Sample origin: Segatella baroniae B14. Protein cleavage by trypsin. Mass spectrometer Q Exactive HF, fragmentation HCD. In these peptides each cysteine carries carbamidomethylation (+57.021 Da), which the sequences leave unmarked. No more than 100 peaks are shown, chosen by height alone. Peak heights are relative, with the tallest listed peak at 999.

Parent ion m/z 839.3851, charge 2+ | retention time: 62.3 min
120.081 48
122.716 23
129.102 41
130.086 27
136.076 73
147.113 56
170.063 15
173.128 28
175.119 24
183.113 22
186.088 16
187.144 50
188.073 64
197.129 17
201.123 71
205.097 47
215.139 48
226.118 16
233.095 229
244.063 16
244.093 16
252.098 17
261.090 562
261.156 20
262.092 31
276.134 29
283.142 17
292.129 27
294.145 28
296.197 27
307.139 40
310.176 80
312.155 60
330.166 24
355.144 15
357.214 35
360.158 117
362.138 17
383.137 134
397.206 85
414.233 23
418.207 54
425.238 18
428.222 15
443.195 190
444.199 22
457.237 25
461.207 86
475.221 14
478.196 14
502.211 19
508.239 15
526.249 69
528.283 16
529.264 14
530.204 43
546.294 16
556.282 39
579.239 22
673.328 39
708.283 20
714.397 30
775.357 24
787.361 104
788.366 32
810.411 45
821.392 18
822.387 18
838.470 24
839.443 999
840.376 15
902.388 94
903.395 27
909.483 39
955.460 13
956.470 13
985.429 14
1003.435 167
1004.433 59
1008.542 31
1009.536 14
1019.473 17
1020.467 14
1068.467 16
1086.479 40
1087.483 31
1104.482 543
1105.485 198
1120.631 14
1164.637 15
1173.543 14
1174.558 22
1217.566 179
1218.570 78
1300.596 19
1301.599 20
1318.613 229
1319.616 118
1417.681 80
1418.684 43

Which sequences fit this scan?
MEVTITTDNFESYK (confidence 0.99)

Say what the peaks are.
{"261.090": "b2+", "1104.482": "y9+", "1318.613": "y11+", "233.095": "a2+", "1105.485": "y9+ isotope", "443.195": "b4-H2O+", "1217.566": "y10+", "1003.435": "y8+", "1319.616": "y11+ isotope", "360.158": "b3+", "787.361": "y6+", "902.388": "y7+", "461.207": "b4+", "397.206": "y3+", "1417.681": "y12+", "310.176": "y2+", "1218.570": "y10+ isotope", "136.076": "Imm-Y", "201.123": "VT internal", "526.249": "y4+", "312.155": "EVT-H2O internal", "1004.433": "y8+ isotope", "147.113": "y1+", "187.144": "TI-CO internal", "120.081": "Imm-F", "215.139": "TI internal", "1418.684": "y12+ isotope", "129.102": "y1-H2O+", "1086.479": "y9-H2O+", "556.282": "b5-H2O+", "788.366": "y6+ isotope", "262.092": "b2+ isotope", "1087.483": "y9-H2O+ isotope", "173.128": "VT-CO internal", "130.086": "y1-NH3+", "903.395": "y7+ isotope", "330.166": "EVT internal", "444.199": "b4-H2O+ isotope", "183.113": "VT-H2O internal", "1301.599": "y11-NH3+", "1300.596": "y11-H2O+", "197.129": "TI-H2O internal", "508.239": "y4-H2O+", "985.429": "y8-H2O+", "478.196": "TDNF internal"}

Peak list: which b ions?
b2, b3 and b4.

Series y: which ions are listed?
y1, y2, y3, y4, y6, y7, y8, y9, y10, y11 and y12.

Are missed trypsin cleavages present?
None present.